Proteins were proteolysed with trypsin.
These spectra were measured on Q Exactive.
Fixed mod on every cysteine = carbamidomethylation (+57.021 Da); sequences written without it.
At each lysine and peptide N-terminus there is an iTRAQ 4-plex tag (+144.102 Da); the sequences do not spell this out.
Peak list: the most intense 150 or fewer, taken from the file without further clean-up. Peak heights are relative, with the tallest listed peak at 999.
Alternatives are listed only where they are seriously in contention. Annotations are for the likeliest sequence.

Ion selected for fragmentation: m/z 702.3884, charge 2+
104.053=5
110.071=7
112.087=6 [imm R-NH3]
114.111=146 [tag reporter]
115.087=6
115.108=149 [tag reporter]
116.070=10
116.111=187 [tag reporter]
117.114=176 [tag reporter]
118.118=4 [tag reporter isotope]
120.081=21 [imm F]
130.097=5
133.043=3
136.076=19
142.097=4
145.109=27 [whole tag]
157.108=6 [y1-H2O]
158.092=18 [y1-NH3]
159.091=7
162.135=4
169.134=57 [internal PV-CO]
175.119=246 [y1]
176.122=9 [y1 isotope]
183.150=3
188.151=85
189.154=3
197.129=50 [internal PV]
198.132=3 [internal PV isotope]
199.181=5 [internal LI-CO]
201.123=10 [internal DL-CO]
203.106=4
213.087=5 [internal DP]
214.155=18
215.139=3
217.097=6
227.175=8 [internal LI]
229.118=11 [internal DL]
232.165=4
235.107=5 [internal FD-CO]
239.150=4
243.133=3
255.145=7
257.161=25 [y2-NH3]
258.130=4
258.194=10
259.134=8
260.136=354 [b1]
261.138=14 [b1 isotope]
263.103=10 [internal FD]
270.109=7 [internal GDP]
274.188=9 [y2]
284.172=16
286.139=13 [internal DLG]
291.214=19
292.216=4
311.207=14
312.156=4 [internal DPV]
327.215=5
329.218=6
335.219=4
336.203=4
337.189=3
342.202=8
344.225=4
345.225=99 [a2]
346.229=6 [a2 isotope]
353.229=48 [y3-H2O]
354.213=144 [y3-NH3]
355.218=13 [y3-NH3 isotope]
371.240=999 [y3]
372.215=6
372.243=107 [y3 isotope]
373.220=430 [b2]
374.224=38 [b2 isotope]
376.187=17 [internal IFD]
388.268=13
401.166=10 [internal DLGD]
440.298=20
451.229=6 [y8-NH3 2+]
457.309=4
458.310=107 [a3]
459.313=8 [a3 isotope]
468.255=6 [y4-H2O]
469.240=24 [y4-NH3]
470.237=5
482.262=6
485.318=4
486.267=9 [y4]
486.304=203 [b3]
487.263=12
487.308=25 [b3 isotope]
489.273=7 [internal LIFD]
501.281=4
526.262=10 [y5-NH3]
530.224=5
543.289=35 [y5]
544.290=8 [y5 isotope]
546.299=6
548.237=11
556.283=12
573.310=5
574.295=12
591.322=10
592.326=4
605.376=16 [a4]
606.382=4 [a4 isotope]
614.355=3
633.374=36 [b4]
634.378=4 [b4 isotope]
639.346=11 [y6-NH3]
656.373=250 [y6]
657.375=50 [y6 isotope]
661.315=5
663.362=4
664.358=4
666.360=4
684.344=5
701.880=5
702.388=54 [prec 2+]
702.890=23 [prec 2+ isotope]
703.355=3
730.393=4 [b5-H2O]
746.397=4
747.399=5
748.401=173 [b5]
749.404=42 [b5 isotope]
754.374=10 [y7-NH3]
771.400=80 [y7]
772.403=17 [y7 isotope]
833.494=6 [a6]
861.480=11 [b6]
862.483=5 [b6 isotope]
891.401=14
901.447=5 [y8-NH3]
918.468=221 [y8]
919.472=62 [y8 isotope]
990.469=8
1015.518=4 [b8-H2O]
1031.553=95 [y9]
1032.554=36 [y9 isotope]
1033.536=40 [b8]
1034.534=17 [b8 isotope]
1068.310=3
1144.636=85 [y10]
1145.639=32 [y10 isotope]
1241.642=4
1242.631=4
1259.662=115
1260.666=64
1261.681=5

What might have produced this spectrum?
DLIFDLGDPVR
Chance of being right: 99%
Lower-ranked matches: none found

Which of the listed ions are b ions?
b1, b2, b3, b4, b5, b6 and b8.